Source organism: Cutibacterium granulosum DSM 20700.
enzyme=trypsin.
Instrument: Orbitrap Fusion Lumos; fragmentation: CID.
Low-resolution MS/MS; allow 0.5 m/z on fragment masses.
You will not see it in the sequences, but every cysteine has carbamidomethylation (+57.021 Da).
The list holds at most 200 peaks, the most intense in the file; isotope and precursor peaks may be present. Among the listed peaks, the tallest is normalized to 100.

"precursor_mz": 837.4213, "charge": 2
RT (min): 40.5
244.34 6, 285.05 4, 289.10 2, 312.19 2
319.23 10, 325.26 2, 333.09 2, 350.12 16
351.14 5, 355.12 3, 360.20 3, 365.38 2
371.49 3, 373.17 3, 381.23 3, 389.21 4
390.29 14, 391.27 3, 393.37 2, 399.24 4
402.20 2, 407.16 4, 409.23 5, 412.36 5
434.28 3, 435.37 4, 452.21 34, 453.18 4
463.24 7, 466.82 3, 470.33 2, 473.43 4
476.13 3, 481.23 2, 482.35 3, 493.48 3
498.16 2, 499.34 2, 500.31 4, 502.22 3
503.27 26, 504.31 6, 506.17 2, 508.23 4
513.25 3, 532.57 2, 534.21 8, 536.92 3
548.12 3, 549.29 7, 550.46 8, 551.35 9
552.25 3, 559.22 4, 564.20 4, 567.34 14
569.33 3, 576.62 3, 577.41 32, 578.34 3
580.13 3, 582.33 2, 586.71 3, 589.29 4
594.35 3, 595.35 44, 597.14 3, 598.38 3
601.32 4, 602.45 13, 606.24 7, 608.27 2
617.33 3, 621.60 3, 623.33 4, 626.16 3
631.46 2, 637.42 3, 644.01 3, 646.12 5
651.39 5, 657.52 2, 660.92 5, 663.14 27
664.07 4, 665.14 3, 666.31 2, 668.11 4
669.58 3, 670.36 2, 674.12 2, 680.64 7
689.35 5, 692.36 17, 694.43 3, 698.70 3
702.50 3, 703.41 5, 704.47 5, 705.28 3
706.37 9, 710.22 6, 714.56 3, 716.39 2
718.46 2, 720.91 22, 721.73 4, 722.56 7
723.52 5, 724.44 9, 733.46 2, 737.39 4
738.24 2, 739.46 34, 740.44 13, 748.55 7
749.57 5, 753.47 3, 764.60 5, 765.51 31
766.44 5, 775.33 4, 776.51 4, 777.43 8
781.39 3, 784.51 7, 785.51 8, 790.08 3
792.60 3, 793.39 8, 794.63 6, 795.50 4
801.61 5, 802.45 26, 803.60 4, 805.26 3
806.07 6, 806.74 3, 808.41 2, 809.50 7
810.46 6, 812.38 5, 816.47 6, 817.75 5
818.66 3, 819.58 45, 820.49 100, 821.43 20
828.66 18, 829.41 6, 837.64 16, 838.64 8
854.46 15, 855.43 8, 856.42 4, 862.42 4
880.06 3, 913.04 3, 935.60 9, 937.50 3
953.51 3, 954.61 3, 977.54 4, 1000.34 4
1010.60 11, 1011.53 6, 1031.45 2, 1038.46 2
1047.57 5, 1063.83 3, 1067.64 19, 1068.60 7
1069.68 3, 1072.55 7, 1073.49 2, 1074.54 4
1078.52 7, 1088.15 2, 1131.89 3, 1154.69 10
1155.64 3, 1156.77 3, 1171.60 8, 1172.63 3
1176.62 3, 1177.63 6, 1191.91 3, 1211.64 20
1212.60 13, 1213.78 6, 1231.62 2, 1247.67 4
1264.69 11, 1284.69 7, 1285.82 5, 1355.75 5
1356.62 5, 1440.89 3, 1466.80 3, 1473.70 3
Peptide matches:
1. AYDIGSGGVDHVLASGR, 99%
Precursor mass error: +6.7 ppm
Bond coverage: 12 of 16
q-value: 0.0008
Neutral mass: 1672.828 Da
Residues whose order the peaks leave open: A1-D3, S15-R17
Fragment ions: 820.49 = b9, 739.46 = y7, 577.41 = b12-H2O(2+) or y12(2+), 663.14 = y14(2+), 503.27 = y5, 802.45 = b9-H2O, 1211.64 = y13, 821.43 = b9 M+1, 1067.64 = y11, 828.66 = precursor-H2O(2+), 350.12 = b3, 854.46 = y8, 390.29 = y4, 1212.60 = y13 M+1, 740.44 = y7 M+1, 602.45 = y6, 1010.60 = y10, 1154.69 = y12, 319.23 = y3, 935.60 = b10 or y9-H2O, 534.21 = y11(2+), 855.43 = y8 M+1, 1171.60 = b12, 1072.55 = b11, 1284.69 = b13, 1068.60 = y11 M+1, 463.24 = b4, 504.31 = y5 M+1, 1011.53 = y10 M+1, 1355.75 = b14, 1356.62 = b14 M+1, 351.14 = b3 M+1, 1285.82 = b13 M+1, 803.60 = b9-H2O M+1, 589.29 = b6-H2O, 1155.64 = y12 M+1, 391.27 = y4 M+1, 502.22 = b5-H2O, 953.51 = y9, 1172.63 = b12 M+1, 1073.49 = b11 M+1